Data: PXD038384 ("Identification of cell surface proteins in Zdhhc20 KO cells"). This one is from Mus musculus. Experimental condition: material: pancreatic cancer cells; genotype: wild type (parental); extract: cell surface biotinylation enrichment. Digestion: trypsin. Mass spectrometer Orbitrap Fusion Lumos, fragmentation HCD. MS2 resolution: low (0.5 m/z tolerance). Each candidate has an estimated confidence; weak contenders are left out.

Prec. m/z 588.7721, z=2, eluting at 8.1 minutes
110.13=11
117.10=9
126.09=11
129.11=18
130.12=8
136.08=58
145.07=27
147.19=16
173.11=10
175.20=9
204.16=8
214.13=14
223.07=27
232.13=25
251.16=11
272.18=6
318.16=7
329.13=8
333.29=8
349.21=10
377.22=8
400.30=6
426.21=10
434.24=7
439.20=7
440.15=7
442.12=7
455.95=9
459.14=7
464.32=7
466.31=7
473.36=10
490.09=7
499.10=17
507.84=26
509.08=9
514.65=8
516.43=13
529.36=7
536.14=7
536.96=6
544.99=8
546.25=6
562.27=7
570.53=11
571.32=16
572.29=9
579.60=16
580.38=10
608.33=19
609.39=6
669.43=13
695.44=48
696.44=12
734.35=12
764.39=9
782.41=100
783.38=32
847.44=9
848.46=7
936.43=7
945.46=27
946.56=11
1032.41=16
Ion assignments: 147.19 -> y1, 333.29 -> y3, 434.24 -> y4, 608.33 -> y6, 695.44 -> y7, 782.41 -> y8, 945.46 -> y9, 473.36 -> y9(2+), 1032.41 -> y10, 145.07 -> b2, 232.13 -> b3, 129.11 -> y1-H2O, 764.39 -> y8-H2O, 214.13 -> b3-H2O, 377.22 -> b4-H2O, 117.10 -> a2, 204.16 -> a3, 136.08 -> Imm-Y, 609.39 -> y6 13C, 696.44 -> y7 13C, 783.38 -> y8 13C, 946.56 -> y9 13C
Top candidate: SGSYSSSSTSVK 0.99
Explained intensity: 54% | Cleavages seen: 8 of 11 | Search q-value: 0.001 | Protein match: Proteinase-activated receptor 2 (F2rl1, P55086) | Protein's organism: Mus musculus | Precursor neutral mass: 1175.530 Da | Order not shown by the fragments: S1-G2, S10-V11